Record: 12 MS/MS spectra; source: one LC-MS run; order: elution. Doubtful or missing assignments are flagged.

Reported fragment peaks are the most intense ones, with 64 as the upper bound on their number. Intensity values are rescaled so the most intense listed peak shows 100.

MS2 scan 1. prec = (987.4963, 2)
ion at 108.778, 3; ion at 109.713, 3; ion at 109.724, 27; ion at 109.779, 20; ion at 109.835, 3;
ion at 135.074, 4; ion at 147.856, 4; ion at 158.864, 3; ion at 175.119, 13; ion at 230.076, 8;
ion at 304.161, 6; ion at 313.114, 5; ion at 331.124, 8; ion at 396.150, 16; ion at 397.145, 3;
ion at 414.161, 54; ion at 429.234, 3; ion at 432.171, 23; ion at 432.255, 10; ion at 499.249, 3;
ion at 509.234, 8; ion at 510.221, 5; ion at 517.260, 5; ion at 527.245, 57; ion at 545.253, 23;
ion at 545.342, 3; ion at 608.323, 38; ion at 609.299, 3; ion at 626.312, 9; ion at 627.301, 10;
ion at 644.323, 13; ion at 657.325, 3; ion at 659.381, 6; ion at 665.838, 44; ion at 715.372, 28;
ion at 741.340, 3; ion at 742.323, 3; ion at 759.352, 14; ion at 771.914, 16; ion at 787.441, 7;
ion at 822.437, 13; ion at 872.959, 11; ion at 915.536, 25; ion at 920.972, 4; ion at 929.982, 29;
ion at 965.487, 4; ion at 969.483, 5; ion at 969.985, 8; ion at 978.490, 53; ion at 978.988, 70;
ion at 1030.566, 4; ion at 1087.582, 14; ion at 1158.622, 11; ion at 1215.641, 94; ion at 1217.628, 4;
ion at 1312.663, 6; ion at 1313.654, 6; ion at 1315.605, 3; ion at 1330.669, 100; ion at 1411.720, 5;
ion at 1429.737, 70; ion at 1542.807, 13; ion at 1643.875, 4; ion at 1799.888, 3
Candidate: DNTTIVN[Deamidated]GAGDKQNIKER (confidence 0.99)
PTMs: deamidation on N7; Formula: C80H136N26O32; Precursor error: -1.7 ppm; Backbone bonds with an ion: 17 of 17; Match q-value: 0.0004; Precursor neutral mass: 1972.978 Da
Marked peaks: {"y1": 175.119, "b2": 230.076, "y2": 304.161, "b3-18": 313.114, "b3": 331.124, "b4-18": 414.161, "int TIVN[Deamidated]": 429.234, "b4": 432.171, "y3": 432.255, "a5": 517.260, "b5-18": 527.245, "b5": 545.253, "y4": 545.342, "y11^2+": 608.323, "b6-18": 626.312, "b6-17": 627.301, "b6": 644.323, "y12-17^2+": 657.325, "y5": 659.381, "y12^2+": 665.838, "y13^2+": 715.372, "b7-18": 741.340, "b7-17": 742.323, "b7": 759.352, "y14^2+": 771.914, "y6": 787.441, "y15^2+": 822.437, "y16^2+": 872.959, "y7": 915.536, "y17-18^2+": 920.972, "y17^2+": 929.982, "parent-18^2+": 978.490, "parent-17^2+": 978.988, "y8": 1030.566, "y9": 1087.582, "y10": 1158.622, "y11": 1215.641, "y12-18": 1312.663, "b13": 1315.605, "y12": 1330.669, "y13-18": 1411.720, "y13": 1429.737, "y14": 1542.807, "y15": 1643.875, "b17": 1799.888}

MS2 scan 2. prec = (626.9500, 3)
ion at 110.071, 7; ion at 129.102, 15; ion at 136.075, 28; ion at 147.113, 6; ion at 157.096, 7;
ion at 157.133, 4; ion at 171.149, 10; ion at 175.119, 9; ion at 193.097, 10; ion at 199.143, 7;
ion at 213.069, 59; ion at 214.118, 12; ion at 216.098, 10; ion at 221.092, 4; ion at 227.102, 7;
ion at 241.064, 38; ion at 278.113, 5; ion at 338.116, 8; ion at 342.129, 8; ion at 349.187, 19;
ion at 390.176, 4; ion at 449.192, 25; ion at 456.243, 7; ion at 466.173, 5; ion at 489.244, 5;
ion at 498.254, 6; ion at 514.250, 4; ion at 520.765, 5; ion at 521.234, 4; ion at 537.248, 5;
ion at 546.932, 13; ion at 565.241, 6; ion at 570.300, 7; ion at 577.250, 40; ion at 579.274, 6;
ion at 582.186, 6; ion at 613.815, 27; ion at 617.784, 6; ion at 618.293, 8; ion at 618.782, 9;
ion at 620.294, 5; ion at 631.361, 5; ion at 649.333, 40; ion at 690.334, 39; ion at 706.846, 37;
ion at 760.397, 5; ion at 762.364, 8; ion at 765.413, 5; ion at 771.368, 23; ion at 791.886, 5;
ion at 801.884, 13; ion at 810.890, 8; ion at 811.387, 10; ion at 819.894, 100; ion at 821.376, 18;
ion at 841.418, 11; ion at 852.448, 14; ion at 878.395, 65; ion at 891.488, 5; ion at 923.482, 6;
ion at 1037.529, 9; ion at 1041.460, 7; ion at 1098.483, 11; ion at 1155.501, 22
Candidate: C[Pyro-carbamidomethyl]PPEDASVEHLSGGERR (confidence 0.75)
Precursor neutral mass: 1877.828 Da
Marked peaks: {"immonium H": 110.071, "y1": 175.119, "a2": 213.069, "int PE": 227.102, "b2": 241.064, "b3": 338.116, "int PED": 342.129, "y8^2+": 456.243, "y9^2+": 520.765, "y15^3+": 546.932, "y10^2+": 570.300, "b5": 582.186, "y11^2+": 613.815, "y12^2+": 649.333, "y13^2+": 706.846, "y14-18^2+": 762.364, "y14^2+": 771.368, "y15-18^2+": 810.890, "y15-17^2+": 811.387, "y15^2+": 819.894}

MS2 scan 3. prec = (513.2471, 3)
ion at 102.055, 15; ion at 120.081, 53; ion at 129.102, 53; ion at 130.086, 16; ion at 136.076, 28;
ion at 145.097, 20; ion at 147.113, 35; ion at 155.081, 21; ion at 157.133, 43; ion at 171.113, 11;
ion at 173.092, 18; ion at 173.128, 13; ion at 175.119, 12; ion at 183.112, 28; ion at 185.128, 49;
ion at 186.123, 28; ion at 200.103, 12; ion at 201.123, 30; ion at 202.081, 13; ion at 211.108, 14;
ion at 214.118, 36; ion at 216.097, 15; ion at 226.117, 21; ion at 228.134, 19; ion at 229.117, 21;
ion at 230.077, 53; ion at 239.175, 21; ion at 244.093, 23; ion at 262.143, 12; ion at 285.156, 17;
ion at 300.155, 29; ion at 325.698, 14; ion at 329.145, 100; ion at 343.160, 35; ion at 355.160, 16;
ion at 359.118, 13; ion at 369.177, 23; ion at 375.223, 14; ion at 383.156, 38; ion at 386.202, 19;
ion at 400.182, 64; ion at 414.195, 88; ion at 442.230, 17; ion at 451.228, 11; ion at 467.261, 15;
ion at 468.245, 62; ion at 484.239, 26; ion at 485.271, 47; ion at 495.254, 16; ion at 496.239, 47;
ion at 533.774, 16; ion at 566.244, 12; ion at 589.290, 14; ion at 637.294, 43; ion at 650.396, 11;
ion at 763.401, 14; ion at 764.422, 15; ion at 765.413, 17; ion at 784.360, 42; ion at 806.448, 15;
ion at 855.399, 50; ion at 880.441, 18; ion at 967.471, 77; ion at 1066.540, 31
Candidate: LNN[Deamidated]EVSDDFKLDK (confidence 0.90); else LN[Deamidated]NEVSDDFKLDK (confidence 0.05)
The peaks do not settle the modification site.
PTMs: deamidation on N3; Formula: C66H104N16O26; Precursor error: -7.3 ppm; Backbone bonds with an ion: 10 of 12; Precursor neutral mass: 1536.719 Da
Marked peaks, taking the likeliest candidate: {"immonium E": 102.055, "immonium F": 120.081, "y1-18": 129.102, "y1-17": 130.086, "y1": 147.113, "b2-17": 211.108, "b2": 228.134, "y2": 262.143, "y5^2+": 325.698, "b3": 343.160, "int NN[Deamidated]E": 359.118, "y3": 375.223, "y8^2+": 484.239, "y9^2+": 533.774, "y10-18^2+": 589.290, "y6": 765.413, "y7": 880.441, "y8": 967.471, "y9": 1066.540}

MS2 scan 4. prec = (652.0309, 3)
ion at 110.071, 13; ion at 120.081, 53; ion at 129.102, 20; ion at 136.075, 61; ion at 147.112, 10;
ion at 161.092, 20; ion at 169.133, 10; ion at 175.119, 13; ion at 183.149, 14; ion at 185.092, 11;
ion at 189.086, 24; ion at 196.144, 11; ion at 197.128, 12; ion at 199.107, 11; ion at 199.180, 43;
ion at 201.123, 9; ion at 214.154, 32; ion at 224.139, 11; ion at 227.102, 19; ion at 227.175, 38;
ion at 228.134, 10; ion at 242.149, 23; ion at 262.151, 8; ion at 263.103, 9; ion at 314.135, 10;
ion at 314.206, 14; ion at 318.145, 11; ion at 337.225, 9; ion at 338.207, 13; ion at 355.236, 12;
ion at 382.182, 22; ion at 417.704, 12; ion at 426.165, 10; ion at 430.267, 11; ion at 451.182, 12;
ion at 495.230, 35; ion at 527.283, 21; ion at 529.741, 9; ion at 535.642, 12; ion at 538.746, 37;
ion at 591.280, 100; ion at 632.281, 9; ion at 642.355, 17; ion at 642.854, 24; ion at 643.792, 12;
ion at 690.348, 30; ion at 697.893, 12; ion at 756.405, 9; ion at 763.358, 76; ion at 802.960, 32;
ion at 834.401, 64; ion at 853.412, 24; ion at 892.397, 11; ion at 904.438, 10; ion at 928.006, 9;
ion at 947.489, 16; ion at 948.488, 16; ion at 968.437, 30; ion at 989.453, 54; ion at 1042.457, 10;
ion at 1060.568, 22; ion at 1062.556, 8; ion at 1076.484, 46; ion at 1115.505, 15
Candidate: VSYPIYHIN[Ammonia-loss]NIVKPVSK (confidence 0.20); else VSYPIYHINN[Ammonia-loss]IVKPVSK (confidence 0.20)
The peaks do not settle the modification site.
Precursor neutral mass: 1953.071 Da
Marked peaks, taking the likeliest candidate: {"immonium H": 110.071, "y1-18": 129.102, "immonium Y": 136.075, "y1": 147.112, "y4": 430.267, "y14^3+": 535.642, "b12-17^2+": 690.348, "y12^2+": 697.893, "y14^2+": 802.960, "y16^2+": 928.006}

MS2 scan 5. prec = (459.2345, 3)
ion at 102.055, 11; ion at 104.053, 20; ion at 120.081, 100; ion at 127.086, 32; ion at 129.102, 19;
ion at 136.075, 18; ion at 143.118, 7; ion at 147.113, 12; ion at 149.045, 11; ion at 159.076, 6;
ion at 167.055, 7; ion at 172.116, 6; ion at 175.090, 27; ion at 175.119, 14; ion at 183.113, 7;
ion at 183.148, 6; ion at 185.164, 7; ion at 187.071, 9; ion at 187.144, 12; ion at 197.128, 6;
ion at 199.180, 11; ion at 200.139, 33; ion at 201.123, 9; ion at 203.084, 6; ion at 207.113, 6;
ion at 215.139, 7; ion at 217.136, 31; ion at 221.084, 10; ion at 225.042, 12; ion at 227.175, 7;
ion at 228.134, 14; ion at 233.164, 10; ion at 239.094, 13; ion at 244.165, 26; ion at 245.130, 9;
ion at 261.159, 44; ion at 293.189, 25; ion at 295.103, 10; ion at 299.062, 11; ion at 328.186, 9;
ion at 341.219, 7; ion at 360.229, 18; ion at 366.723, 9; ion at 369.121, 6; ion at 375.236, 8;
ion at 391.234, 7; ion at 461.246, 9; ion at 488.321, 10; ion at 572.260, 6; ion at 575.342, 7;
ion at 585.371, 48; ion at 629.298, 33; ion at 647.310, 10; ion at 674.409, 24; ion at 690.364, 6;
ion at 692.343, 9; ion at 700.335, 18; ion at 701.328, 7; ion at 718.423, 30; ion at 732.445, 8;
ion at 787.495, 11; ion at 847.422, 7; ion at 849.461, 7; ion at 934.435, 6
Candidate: NLLTSFAGE[Dehydrated]SQAR (confidence 0.65)
Precursor neutral mass: 1374.682 Da
Marked peaks: {"immonium F": 120.081, "y1": 175.119, "a2": 200.139, "b2": 228.134, "b3": 341.219, "y4": 461.246, "y6": 629.298, "y7": 700.335, "y9": 934.435}

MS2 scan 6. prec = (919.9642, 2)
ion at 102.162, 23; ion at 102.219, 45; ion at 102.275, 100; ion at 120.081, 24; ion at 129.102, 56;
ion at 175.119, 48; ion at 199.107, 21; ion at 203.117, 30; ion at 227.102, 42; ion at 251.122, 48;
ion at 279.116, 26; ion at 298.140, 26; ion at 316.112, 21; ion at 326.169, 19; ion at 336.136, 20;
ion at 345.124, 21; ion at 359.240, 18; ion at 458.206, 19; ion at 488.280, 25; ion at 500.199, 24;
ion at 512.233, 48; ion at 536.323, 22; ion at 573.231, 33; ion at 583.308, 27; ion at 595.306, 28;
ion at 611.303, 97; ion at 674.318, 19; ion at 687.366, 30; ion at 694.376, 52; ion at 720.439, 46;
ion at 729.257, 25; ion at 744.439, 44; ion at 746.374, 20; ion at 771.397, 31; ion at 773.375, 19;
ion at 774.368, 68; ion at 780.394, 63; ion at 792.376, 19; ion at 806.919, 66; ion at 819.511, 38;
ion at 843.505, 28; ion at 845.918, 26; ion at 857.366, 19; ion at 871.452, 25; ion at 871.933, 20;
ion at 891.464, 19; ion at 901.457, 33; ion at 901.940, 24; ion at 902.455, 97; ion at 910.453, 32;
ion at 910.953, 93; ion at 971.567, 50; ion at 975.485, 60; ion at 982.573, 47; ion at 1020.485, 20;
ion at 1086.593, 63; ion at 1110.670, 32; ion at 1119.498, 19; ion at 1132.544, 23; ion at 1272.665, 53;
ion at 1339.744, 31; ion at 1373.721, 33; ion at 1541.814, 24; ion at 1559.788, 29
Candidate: PEASDNDKYVALTFLR (confidence 0.99)
PTMs: none; Formula: C82H127N21O27; Precursor error: -3.9 ppm; Backbone bonds with an ion: 10 of 15; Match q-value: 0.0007; Precursor neutral mass: 1837.914 Da
Marked peaks: {"immonium F": 120.081, "y1": 175.119, "a2": 199.107, "b2": 227.102, "b3": 298.140, "b5": 500.199, "y4": 536.323, "y6": 720.439, "b7": 729.257, "y13^2+": 771.397, "y14^2+": 806.919, "y7": 819.511, "b8": 857.366, "y15^2+": 871.452, "parent-18^2+": 910.953, "y8": 982.573, "y9": 1110.670, "b10": 1119.498, "y11": 1339.744, "y13": 1541.814}

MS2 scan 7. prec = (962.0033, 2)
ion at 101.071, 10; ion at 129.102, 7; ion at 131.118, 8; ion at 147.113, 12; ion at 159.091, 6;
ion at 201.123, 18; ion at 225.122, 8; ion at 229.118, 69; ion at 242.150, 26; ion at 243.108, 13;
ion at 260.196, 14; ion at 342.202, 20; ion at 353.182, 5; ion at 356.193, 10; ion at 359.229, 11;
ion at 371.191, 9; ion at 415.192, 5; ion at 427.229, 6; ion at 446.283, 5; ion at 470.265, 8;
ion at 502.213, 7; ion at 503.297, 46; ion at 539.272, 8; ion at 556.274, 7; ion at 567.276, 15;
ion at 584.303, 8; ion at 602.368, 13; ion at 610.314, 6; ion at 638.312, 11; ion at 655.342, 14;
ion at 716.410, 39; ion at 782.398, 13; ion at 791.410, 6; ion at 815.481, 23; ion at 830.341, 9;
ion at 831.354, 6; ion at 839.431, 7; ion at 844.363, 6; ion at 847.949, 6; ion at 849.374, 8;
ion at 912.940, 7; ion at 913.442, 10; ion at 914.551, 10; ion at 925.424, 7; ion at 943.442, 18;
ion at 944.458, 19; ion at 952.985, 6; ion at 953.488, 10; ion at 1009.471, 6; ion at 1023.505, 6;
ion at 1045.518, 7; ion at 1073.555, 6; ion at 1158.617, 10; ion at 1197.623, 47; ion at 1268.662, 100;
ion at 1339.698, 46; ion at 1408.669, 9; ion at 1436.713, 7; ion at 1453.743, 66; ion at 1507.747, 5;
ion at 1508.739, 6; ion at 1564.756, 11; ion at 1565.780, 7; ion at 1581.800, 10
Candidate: VELQNAAN[Ammonia-loss]GEVVNVGWIK (confidence 0.70)
Precursor neutral mass: 1921.992 Da
Marked peaks: {"immonium Q": 101.071, "y1-18": 129.102, "y1": 147.113, "immonium W": 159.091, "a2": 201.123, "b2": 229.118, "int LQ": 242.150, "int QN": 243.108, "y2": 260.196, "b3": 342.202, "int ELQ-18": 353.182, "int LQN": 356.193, "int ELQ": 371.191, "int LQNA": 427.229, "y3": 446.283, "b4": 470.265, "y4": 503.297, "b5-17": 567.276, "b5": 584.303, "y5": 602.368, "b6-17": 638.312, "b6": 655.342, "y6": 716.410, "y15-18^2+": 782.398, "y15^2+": 791.410, "y7": 815.481, "y16-17^2+": 839.431, "y16^2+": 847.949, "y8": 914.551, "parent-18^2+": 952.985, "parent-17^2+": 953.488, "b10": 1009.471, "y11": 1197.623, "y12": 1268.662, "y13": 1339.698, "y14-17": 1436.713, "y14": 1453.743, "y15-17": 1564.756, "y15": 1581.800}

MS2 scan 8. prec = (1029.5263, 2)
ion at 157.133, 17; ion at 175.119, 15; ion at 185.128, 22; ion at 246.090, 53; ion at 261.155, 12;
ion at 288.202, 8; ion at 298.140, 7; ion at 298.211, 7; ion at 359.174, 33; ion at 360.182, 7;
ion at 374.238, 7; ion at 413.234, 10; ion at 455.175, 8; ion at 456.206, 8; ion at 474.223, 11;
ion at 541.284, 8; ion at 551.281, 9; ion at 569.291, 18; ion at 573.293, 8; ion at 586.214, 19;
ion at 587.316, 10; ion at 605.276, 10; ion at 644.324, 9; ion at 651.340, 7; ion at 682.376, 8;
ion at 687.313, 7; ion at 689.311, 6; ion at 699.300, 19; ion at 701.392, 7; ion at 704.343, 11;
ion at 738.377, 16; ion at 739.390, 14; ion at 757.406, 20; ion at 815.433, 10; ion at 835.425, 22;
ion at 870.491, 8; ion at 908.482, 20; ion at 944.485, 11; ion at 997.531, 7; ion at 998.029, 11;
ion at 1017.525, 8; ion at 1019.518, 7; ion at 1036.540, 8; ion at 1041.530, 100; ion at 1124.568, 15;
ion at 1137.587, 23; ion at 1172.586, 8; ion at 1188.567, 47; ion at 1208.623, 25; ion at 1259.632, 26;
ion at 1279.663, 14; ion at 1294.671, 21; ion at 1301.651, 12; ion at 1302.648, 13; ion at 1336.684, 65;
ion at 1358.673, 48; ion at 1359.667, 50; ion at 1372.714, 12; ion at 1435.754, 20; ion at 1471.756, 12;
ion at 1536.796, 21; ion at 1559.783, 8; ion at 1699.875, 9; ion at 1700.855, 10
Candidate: no peptide assigned
Precursor neutral mass: 2057.038 Da

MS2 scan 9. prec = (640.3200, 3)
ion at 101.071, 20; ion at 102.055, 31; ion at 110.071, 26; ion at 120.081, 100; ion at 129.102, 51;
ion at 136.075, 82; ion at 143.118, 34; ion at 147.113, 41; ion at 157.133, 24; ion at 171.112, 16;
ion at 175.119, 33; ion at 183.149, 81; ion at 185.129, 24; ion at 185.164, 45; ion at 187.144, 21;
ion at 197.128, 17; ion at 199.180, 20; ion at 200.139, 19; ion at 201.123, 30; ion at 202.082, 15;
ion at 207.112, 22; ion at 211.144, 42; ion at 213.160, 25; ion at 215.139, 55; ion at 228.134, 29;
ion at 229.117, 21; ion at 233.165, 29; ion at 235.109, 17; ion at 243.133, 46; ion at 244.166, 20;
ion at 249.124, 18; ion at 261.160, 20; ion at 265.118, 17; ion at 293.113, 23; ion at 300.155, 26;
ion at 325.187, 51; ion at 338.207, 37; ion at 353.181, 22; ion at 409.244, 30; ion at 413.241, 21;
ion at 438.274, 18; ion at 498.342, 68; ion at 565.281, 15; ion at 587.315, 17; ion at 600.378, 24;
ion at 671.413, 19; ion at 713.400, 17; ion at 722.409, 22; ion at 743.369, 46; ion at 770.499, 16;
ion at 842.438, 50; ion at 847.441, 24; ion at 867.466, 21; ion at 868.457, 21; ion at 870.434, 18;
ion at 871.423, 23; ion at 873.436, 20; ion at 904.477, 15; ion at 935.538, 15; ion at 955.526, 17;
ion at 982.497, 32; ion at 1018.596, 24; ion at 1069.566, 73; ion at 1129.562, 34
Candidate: ELLAAYEFDGD[Dehydrated]NTPIIR (confidence 0.20); else ELLAAYEFDGDNT[Dehydrated]PIIR (confidence 0.20)
The peaks do not settle the modification site.
Precursor neutral mass: 1917.938 Da
Marked peaks, taking the likeliest candidate: {"a1": 102.055, "immonium F": 120.081, "immonium Y": 136.075, "y1": 175.119, "a2": 215.139, "b2": 243.133, "b3-18": 338.207, "b4-18": 409.244, "y4": 498.342, "y10^2+": 565.281, "y8": 867.466, "y9": 982.497, "y10": 1129.562}

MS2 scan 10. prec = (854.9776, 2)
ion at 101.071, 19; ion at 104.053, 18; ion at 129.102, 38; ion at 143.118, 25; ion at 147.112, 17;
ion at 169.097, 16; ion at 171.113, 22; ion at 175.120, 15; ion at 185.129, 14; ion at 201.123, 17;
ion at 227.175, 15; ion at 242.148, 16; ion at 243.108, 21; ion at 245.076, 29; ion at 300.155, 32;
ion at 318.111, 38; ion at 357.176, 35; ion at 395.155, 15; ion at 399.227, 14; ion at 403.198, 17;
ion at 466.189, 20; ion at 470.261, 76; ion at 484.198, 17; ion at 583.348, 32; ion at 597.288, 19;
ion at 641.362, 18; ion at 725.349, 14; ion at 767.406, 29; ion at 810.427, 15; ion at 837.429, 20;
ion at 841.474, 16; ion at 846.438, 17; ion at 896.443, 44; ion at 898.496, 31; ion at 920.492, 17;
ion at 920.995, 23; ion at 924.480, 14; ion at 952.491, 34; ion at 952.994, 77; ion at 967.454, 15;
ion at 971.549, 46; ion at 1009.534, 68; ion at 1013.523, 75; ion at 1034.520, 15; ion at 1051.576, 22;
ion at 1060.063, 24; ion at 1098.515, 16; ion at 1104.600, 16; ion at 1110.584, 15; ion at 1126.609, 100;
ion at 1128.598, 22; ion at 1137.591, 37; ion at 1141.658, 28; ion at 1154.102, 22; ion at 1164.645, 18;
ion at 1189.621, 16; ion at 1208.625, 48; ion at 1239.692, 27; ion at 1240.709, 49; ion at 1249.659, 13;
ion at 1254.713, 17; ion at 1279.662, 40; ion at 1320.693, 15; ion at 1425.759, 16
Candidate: GIIDAILDGSID[Dehydrated]KAPTK (confidence 0.30); else GIIDAILDGSIDKAPT[Dehydrated]K (confidence 0.30)
The peaks do not settle the modification site.
Precursor neutral mass: 1707.941 Da
Marked peaks, taking the likeliest candidate: {"y1-18": 129.102, "a2": 143.118, "y1": 147.112, "b2": 171.113, "int IDA": 300.155, "b4": 399.227, "b5": 470.261, "b6": 583.348, "y6": 641.362, "y8": 841.474, "y9": 898.496, "y10": 1013.523, "y11": 1126.609, "y12": 1239.692, "y14": 1425.759}

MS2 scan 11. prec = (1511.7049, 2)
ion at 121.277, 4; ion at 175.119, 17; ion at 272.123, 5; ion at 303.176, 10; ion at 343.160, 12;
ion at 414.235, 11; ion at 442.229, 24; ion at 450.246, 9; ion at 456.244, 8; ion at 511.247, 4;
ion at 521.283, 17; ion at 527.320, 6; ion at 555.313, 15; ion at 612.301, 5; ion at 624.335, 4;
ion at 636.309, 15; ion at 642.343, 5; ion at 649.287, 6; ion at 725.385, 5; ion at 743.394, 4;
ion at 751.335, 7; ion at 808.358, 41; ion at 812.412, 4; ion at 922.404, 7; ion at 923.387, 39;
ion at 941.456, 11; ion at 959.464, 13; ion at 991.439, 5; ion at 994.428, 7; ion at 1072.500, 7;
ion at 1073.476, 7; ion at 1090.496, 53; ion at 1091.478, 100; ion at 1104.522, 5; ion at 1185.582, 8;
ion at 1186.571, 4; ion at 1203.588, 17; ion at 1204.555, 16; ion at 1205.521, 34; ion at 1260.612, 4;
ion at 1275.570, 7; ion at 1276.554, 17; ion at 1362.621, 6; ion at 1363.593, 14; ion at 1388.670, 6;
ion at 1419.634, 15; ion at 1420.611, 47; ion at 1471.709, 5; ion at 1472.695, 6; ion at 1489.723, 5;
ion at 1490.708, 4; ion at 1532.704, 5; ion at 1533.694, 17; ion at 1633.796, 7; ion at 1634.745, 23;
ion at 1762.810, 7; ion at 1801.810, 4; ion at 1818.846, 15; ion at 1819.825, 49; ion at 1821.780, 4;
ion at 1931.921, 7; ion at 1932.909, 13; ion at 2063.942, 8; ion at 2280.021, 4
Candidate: VADGVISTSEMIGQTLGSANPAN[Deamidated]GDDAFQR (confidence 0.95)
PTMs: deamidation on N23; Formula: C125H200N36O49S; Precursor error: -1.1 ppm; Backbone bonds with an ion: 25 of 29; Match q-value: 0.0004; Precursor neutral mass: 3021.395 Da
Marked peaks: {"y1": 175.119, "int DGV": 272.123, "y2": 303.176, "b4": 343.160, "a5": 414.235, "b5": 442.229, "y3": 450.246, "y4": 521.283, "a6": 527.320, "b6": 555.313, "b7-18": 624.335, "y5": 636.309, "b7": 642.343, "b8-18": 725.385, "b8": 743.394, "y6": 751.335, "y7": 808.358, "b9-18": 812.412, "y8": 923.387, "b10-18": 941.456, "b10": 959.464, "y9": 994.428, "b11-18": 1072.500, "y10-18": 1073.476, "b11": 1090.496, "y10": 1091.478, "b12-18": 1185.582, "b12": 1203.588, "y11": 1205.521, "b13": 1260.612, "y12": 1276.554, "y13": 1363.593, "b14": 1388.670, "y14": 1420.611, "b15-18": 1471.709, "b15-17": 1472.695, "b15": 1489.723, "y15": 1533.694, "y16": 1634.745, "y17": 1762.810, "y18-18": 1801.810, "y18": 1819.825, "b20": 1931.921, "y19": 1932.909, "y20": 2063.942, "y22": 2280.021}

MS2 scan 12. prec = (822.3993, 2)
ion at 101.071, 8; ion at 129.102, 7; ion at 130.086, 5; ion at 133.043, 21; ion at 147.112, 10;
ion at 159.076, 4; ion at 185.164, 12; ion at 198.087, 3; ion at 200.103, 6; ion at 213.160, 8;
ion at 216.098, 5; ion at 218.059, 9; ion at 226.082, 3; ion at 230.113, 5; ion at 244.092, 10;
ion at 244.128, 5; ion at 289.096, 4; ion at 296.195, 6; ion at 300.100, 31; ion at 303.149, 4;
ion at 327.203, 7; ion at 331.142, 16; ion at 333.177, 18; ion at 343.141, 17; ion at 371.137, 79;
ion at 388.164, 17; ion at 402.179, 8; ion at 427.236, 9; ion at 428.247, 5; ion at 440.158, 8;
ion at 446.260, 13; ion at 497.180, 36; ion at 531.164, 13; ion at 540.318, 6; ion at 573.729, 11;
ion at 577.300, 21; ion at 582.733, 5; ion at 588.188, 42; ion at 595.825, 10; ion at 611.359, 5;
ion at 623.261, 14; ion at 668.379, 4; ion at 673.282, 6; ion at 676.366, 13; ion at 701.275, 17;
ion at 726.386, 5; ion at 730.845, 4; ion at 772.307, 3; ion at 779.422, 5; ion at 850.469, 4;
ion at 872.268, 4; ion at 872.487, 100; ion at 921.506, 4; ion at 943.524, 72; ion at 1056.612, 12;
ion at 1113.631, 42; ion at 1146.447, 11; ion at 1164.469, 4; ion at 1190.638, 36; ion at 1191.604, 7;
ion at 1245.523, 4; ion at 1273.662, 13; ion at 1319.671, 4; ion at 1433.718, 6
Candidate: C[Pyro-carbamidomethyl]VGAC[Carbamidomethyl]GLAPVVMIGEK (confidence 0.70)
Precursor neutral mass: 1642.784 Da
Marked peaks: {"y1-18": 129.102, "y1-17": 130.086, "immonium C(cam)": 133.043, "y1": 147.112, "int C[Carbamidomethyl]G": 218.059, "int GAC[Carbamidomethyl]": 289.096, "int PVV": 296.195, "b3": 300.100, "int C[Carbamidomethyl]GL": 331.142, "y3": 333.177, "a4": 343.141, "b4": 371.137, "int VGAC[Carbamidomethyl]": 388.164, "int AC[Carbamidomethyl]GL": 402.179, "int PVVM": 427.236, "y4-18": 428.247, "y4": 446.260, "b5": 531.164, "int PVVMI": 540.318, "y5": 577.300, "b6": 588.188, "a7": 673.282, "y6": 676.366, "b7": 701.275, "b8": 772.307, "y8": 872.487, "y9": 943.524, "y10": 1056.612, "y11": 1113.631, "y12": 1273.662}

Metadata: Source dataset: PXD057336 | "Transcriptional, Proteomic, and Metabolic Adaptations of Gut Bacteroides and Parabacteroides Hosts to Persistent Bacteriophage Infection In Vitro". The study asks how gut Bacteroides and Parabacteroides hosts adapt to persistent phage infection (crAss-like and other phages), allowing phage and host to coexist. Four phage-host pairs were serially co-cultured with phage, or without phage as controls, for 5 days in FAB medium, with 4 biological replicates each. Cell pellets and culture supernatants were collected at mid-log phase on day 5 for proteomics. Pellets and lyophilized supernatants were lysed in SDS/TEAB, reduced with DTT, alkylated with IAA and trypsin-digested on S-Trap columns. 1D nanoLC-MS/MS ran on a 75 cm C18 column with a 140 min gradient on an Orbitrap Exploris 480, top-15 DDA. The peptides result from digestion with trypsin. Acquired on Orbitrap Exploris 480 with HCD.